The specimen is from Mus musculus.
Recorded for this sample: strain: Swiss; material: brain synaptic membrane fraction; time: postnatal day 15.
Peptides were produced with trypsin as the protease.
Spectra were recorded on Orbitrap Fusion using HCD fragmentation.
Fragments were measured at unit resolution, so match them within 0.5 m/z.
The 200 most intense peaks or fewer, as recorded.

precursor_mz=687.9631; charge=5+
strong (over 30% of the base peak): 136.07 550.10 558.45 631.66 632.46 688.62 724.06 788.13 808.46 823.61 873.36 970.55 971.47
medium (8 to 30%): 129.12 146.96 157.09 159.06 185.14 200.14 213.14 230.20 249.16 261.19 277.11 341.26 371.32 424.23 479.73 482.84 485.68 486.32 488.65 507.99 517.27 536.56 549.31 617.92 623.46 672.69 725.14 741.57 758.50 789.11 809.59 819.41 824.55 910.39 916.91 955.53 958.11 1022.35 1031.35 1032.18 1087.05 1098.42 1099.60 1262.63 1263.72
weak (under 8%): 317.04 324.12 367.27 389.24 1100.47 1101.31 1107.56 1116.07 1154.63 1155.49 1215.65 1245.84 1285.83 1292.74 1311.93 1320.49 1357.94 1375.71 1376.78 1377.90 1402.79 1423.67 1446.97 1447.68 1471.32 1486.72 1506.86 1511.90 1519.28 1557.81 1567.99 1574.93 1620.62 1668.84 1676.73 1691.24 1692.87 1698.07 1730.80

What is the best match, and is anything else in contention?
ILHRHELDTFLAQAVSTQLYEPDQLQELK, probability 99%

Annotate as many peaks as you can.
146.96 [y1], 389.24 [y3], 517.27 [y4], 758.50 [y6], 970.55 [y8], 485.68 [y8(2+)], 1099.60 [y9], 507.99 [b8(2+)], 558.45 [b9(2+)], 1446.97 [b12], 724.06 [b12(2+)], 1574.93 [b13], 788.13 [b13(2+)], 823.61 [b14(2+)], 916.91 [b16(2+)], 129.12 [y1-18], 371.32 [y3-18], 958.11 [b17-18(2+)], 549.31 [b14(3+) or b9-18(2+)], 631.66 [b10(2+) or y10(2+)], 873.36 [y7 or b15(2+)], 1031.35 [y18(2+) or b18(2+)], 1262.63 [y10 or b10], 136.07 [imm Y], 971.47 [y8 13C], 1100.47 [y9 13C]

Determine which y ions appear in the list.
y1, y3, y4, y6, y8 and y9.

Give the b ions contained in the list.
b8, b9, b12, b13, b14 and b16.

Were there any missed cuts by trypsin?
1 (after R4).

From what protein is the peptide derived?
Constitutive coactivator of PPAR-gamma-like protein 2 (Fam120c, Q8C3F2), residues 776 to 804.